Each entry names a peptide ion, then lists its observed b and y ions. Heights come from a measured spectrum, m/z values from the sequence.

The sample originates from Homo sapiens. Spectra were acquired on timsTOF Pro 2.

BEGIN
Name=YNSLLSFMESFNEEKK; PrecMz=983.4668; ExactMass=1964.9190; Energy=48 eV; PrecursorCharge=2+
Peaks
mz 278.1135; int 65; annotation b2 | mz 647.3359; int 68; annotation y5
mz 678.3457; int 67; annotation b6 | mz 881.4363; int 100; annotation y7
mz 1010.4789; int 95; annotation y8 | mz 1085.4972; int 16; annotation b9
mz 1141.5194; int 94; annotation y9
END

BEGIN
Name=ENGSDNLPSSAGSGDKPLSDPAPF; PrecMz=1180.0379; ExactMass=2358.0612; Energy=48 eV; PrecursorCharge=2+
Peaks
mz 263.1390; int 58; annotation y2 | mz 431.2289; int 21; annotation y4
mz 503.1732; int 41; annotation b5 | mz 546.2559; int 35; annotation y5
mz 617.2162; int 47; annotation b6 | mz 633.2878; int 28; annotation y6
mz 730.3002; int 100; annotation b7 | mz 843.4247; int 25; annotation y8
mz 914.3850; int 20; annotation b9 | mz 971.5197; int 19; annotation y9
mz 1001.4171; int 45; annotation b10 | mz 1086.5466; int 47; annotation y10
mz 1143.5681; int 17; annotation y11 | mz 1230.6001; int 15; annotation y12
mz 1273.5291; int 29; annotation b14 | mz 1358.6587; int 22; annotation y14
mz 1629.7755; int 11; annotation y17
END

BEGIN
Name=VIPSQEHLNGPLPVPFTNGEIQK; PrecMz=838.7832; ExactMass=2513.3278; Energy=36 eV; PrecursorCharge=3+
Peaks
mz 395.2087; int 53; annotation y7++ | mz 517.2693; int 71; annotation y9++
mz 517.2980; int 40; annotation y4 | mz 574.3195; int 13; annotation y5
mz 586.8066; int 41; annotation b11++ | mz 615.3299; int 50; annotation y11++
mz 643.3486; int 82; annotation b12++ | mz 671.8719; int 25; annotation y12++
mz 688.3624; int 19; annotation y6 | mz 691.8750; int 33; annotation b13++
mz 720.3983; int 17; annotation y13++ | mz 741.4092; int 51; annotation b14++
mz 748.9090; int 32; annotation y14++ | mz 789.4101; int 28; annotation y7
mz 791.4046; int 22; annotation b7 | mz 805.9305; int 19; annotation y15++
mz 863.4698; int 31; annotation b16++ | mz 904.4887; int 39; annotation b8
mz 931.0020; int 50; annotation y17++ | mz 936.4785; int 24; annotation y8
mz 995.5233; int 31; annotation y18++ | mz 1018.5316; int 9; annotation b9
mz 1033.5312; int 100; annotation y9 | mz 1059.5526; int 34; annotation y19++
mz 1075.5531; int 25; annotation b10 | mz 1103.0686; int 28; annotation y20++
mz 1132.5997; int 21; annotation y10 | mz 1151.5950; int 74; annotation y21++
mz 1229.6525; int 3; annotation y11 | mz 1285.6899; int 14; annotation b12
END

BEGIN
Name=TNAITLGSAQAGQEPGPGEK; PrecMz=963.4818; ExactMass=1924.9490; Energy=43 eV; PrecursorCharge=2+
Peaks
mz 287.1350; int 100; annotation b3 | mz 430.2296; int 47; annotation y4
mz 487.2511; int 53; annotation y5 | mz 501.2668; int 50; annotation b5
mz 584.3038; int 90; annotation y6 | mz 614.3508; int 78; annotation b6
mz 671.3723; int 35; annotation b7 | mz 713.3464; int 70; annotation y7
mz 758.4043; int 57; annotation b8 | mz 829.4414; int 47; annotation b9
mz 841.4050; int 83; annotation y8 | mz 898.4265; int 47; annotation y9
mz 957.5000; int 66; annotation b10 | mz 1028.5371; int 38; annotation b11
mz 1097.5222; int 45; annotation y11 | mz 1168.5593; int 57; annotation y12
mz 1255.5913; int 28; annotation y13 | mz 1312.6128; int 52; annotation y14
mz 1342.6598; int 60; annotation b14 | mz 1526.7445; int 49; annotation y16
END

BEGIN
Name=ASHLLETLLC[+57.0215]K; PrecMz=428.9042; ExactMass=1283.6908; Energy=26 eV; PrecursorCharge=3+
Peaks
mz 296.1353; int 38; annotation b3 | mz 307.1435; int 70; annotation y2
mz 409.2194; int 39; annotation b4 | mz 420.2275; int 33; annotation y3
mz 522.3035; int 39; annotation b5 | mz 533.3116; int 42; annotation y4
mz 607.3341; int 46; annotation y10++ | mz 634.3593; int 100; annotation y5
mz 651.3461; int 64; annotation b6 | mz 752.3937; int 69; annotation b7
mz 876.4859; int 26; annotation y7 | mz 1126.6289; int 5; annotation y9
END

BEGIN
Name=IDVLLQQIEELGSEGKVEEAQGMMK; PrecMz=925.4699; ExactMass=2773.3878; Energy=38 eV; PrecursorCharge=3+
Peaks
mz 328.1867; int 51; annotation b3 | mz 441.2708; int 66; annotation b4
mz 554.3548; int 49; annotation b5 | mz 682.4134; int 7; annotation b6
mz 810.4720; int 31; annotation b7 | mz 923.3961; int 57; annotation y8
mz 926.4268; int 100; annotation y17++ | mz 1046.9980; int 75; annotation y19++
mz 1111.0273; int 58; annotation y20++ | mz 1167.5695; int 66; annotation y21++
END

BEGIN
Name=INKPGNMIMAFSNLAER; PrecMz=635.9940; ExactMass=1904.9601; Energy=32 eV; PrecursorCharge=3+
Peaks
mz 304.1616; int 100; annotation y2 | mz 312.6768; int 45; annotation b6++
mz 375.1987; int 60; annotation y3 | mz 378.1971; int 47; annotation b7++
mz 434.7391; int 74; annotation b8++ | mz 500.2593; int 38; annotation b9++
mz 519.7555; int 69; annotation y9++ | mz 602.3256; int 62; annotation y5
mz 609.3121; int 28; annotation b11++ | mz 624.3464; int 24; annotation b6
mz 689.3577; int 40; annotation y6 | mz 755.3868; int 80; annotation b7
mz 836.4261; int 84; annotation y7 | mz 868.4709; int 39; annotation b8
mz 907.4632; int 71; annotation y8 | mz 999.5114; int 27; annotation b9
mz 1038.5037; int 35; annotation y9 | mz 1070.5486; int 36; annotation b10
mz 1151.5878; int 17; annotation y10
END

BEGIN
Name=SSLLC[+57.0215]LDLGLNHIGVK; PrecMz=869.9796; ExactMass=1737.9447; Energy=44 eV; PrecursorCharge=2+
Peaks
mz 288.1554; int 77; annotation b3 | mz 303.2027; int 57; annotation y3
mz 401.2395; int 35; annotation b4 | mz 553.3456; int 35; annotation y5
mz 561.2701; int 38; annotation b5 | mz 667.3886; int 100; annotation y6
mz 674.3542; int 31; annotation b6 | mz 780.4727; int 34; annotation y7
mz 789.3811; int 33; annotation b7 | mz 837.4941; int 49; annotation y8
mz 902.4652; int 30; annotation b8 | mz 950.5782; int 49; annotation y9
mz 959.4866; int 35; annotation b9 | mz 1065.6051; int 47; annotation y10
mz 1178.6892; int 27; annotation y11 | mz 1338.7198; int 24; annotation y12
mz 1436.7566; int 29; annotation b13
END

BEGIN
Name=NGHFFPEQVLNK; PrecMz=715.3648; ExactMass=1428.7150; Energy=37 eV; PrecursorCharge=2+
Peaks
mz 456.1990; int 64; annotation b4 | mz 473.3082; int 83; annotation y4
mz 601.3668; int 78; annotation y5 | mz 603.2674; int 87; annotation b5
mz 827.4622; int 61; annotation y7 | mz 974.5306; int 36; annotation y8
mz 1056.4897; int 100; annotation b9 | mz 1169.5739; int 33; annotation b10
mz 1258.6578; int 9; annotation y10
END

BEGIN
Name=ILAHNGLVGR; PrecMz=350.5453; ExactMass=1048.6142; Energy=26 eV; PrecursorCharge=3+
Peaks
mz 331.2088; int 42; annotation y3 | mz 376.7117; int 43; annotation y7++
mz 412.2303; int 30; annotation y8++ | mz 444.2929; int 17; annotation y4
mz 468.7723; int 21; annotation y9++ | mz 501.3144; int 49; annotation y5
mz 549.3143; int 11; annotation b5 | mz 606.3358; int 13; annotation b6
mz 615.3573; int 100; annotation y6 | mz 752.4162; int 23; annotation y7
mz 823.4533; int 19; annotation y8 | mz 875.5098; int 2; annotation b9
END

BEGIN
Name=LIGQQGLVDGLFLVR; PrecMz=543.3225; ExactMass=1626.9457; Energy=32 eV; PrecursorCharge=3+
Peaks
mz 274.1874; int 23; annotation y2 | mz 387.2714; int 30; annotation y3
mz 412.2554; int 18; annotation b4 | mz 534.3398; int 100; annotation y4
mz 540.3140; int 14; annotation b5 | mz 597.3355; int 11; annotation b6
mz 647.4239; int 8; annotation y5 | mz 704.4454; int 79; annotation y6
mz 710.4196; int 28; annotation b7 | mz 809.4880; int 15; annotation b8
mz 819.4723; int 41; annotation y7 | mz 918.5407; int 20; annotation y8
mz 981.5364; int 12; annotation b10 | mz 1094.6205; int 19; annotation b11
END

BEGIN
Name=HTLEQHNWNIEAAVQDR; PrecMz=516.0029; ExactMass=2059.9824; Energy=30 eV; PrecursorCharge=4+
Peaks
mz 239.1139; int 64; annotation b2 | mz 373.6826; int 9; annotation b6++
mz 418.2045; int 79; annotation y3 | mz 517.2729; int 82; annotation y4
mz 580.7653; int 80; annotation b9++ | mz 588.3100; int 100; annotation y5
mz 609.2991; int 88; annotation b5 | mz 637.3073; int 89; annotation b10++
mz 659.3471; int 62; annotation y6 | mz 701.8286; int 85; annotation b11++
mz 746.3580; int 100; annotation b6 | mz 788.3897; int 65; annotation y7
mz 1273.6073; int 44; annotation b10
END

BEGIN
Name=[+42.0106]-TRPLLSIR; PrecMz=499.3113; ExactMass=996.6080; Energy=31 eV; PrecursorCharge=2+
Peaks
mz 300.1666; int 19; annotation b2 | mz 375.2350; int 17; annotation y3
mz 397.2194; int 24; annotation b3 | mz 488.3191; int 29; annotation y4
mz 510.3035; int 18; annotation b4 | mz 601.4032; int 100; annotation y5
mz 623.3875; int 24; annotation b5
END

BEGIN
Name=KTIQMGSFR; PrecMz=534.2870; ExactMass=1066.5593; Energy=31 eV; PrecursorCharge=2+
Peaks
mz 322.1874; int 23; annotation y2 | mz 343.2340; int 11; annotation b3
mz 409.2194; int 31; annotation y3 | mz 466.2408; int 23; annotation y4
mz 471.2926; int 20; annotation b4 | mz 597.2814; int 35; annotation y5
mz 602.3331; int 30; annotation b5 | mz 659.3545; int 24; annotation b6
mz 725.3399; int 62; annotation y6 | mz 838.4240; int 43; annotation y7
mz 893.4550; int 18; annotation b8 | mz 939.4717; int 100; annotation y8
END